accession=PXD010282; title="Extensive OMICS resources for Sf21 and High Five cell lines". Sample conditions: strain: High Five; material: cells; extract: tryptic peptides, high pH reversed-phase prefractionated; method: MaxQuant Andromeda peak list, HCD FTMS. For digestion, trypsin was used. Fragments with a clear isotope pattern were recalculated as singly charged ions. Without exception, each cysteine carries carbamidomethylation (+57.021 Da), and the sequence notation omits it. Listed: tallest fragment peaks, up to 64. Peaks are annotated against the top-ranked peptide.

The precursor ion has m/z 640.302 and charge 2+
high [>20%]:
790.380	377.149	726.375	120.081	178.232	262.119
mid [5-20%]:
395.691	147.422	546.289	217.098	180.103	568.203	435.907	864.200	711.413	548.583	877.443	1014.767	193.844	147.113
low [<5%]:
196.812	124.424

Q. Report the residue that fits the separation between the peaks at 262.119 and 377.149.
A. Delta = 115.030; match: aspartate (D) (residue mass 115.027).

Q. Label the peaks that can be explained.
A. 120.081 imm(F), 147.113 y1, 262.119 b2, 377.149 b3, 395.691 y7 2+, 546.289 y5, 726.375 y7-CH4SO, 790.380 y7

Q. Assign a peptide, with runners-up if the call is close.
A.
#1 FNDLPM(ox)AEQAK (prob. 99%)